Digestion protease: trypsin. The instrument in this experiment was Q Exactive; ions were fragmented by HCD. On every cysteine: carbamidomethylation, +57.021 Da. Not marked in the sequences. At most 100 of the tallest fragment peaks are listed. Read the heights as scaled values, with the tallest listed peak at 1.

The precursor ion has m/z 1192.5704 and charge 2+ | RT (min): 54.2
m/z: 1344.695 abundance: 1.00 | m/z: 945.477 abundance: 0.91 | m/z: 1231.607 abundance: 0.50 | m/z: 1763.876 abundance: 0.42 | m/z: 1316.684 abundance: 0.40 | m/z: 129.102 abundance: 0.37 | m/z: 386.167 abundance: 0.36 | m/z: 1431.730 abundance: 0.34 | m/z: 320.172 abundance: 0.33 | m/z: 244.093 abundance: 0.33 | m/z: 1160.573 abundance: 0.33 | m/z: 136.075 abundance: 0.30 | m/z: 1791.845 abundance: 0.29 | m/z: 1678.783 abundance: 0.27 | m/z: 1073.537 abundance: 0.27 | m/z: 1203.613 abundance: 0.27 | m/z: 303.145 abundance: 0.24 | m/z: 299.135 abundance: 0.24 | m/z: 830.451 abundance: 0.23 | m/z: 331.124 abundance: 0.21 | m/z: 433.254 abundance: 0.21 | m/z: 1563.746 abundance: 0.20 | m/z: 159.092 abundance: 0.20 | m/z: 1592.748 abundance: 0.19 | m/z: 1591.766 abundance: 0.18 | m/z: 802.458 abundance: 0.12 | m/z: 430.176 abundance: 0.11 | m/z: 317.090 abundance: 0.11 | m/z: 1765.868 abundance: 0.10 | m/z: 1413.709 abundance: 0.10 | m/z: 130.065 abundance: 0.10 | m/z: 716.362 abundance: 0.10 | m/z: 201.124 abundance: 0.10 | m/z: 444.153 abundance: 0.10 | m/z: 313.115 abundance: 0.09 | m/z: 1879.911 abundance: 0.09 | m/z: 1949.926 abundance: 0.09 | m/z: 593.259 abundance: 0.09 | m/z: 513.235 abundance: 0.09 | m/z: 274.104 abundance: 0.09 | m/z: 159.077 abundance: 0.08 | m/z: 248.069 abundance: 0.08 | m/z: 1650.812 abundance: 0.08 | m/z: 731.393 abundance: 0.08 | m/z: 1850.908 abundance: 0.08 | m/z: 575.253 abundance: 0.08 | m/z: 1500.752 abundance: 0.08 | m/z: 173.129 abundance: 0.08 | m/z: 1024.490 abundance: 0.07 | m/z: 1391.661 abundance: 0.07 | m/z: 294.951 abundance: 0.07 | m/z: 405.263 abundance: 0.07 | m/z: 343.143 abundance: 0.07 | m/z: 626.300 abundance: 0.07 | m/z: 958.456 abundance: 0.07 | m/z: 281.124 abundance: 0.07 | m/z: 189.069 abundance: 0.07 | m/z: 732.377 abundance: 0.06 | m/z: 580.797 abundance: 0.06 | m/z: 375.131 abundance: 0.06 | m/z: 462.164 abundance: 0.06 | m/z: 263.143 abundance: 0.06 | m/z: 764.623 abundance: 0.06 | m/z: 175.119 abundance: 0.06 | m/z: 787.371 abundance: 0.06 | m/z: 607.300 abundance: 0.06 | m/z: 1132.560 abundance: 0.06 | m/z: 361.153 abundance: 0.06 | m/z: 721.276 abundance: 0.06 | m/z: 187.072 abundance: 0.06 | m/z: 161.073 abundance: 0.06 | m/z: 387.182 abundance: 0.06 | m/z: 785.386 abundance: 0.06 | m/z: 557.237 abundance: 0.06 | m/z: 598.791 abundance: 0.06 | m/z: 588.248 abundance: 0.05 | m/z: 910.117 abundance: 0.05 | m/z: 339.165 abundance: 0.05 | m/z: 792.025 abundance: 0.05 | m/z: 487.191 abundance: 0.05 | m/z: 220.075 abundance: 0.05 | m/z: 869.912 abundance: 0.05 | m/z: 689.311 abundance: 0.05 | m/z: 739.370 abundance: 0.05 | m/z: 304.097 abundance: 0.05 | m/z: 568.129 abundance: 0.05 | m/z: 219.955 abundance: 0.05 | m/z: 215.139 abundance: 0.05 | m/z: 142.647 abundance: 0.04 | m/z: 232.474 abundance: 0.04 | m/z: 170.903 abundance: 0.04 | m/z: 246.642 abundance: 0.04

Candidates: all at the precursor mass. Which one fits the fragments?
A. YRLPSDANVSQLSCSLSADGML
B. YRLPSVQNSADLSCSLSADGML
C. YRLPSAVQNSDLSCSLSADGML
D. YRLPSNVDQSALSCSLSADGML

D fits best.

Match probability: 0.99
Annotation: [(263.14, "y2 +ML"), (593.26, "y6"), (320.17, "b2 +YR"), (433.25, "b3 +L"), (731.39, "b6 +PSN"), (830.45, "b7 +V"), (945.48, "b8 +D"), (1073.54, "b9 +Q"), (1160.57, "b10 +S"), (1231.61, "b11 +A"), (1344.70, "b12 +L"), (1431.73, "b13 +S"), (716.36, "b13^2"), (1591.77, "b14 +C"), (1678.78, "b15 +S"), (1791.85, "b16 +L"), (1949.93, "b18 +SA"), (575.25, "y6-18"), (303.15, "b2-17"), (607.30, "b11-18^2"), (1413.71, "b13-18"), (787.37, "b14-18^2"), (1024.49, "b19-17^2"), (405.26, "a3"), (802.46, "a7"), (1203.61, "a11"), (1763.88, "a16"), (159.08, "int. SA"), (161.07, "int. GM-28"), (173.13, "int. LS-28"), (187.07, "int. AD"), (189.07, "int. GM"), (201.12, "int. LS"), (220.08, "int. SC-28"), (244.09, "int. DQ"), (248.07, "int. SC"), (274.10, "int. SAD"), (281.12, "int. PSN-18"), (299.14, "int. PSN"), (304.10, "int. DGM"), (313.12, "int. DQS-18"), (331.12, "int. DQS"), (343.14, "int. LSC-18"), (361.15, "int. LSC"), (375.13, "int. ADGM"), (136.08, "imm Y")]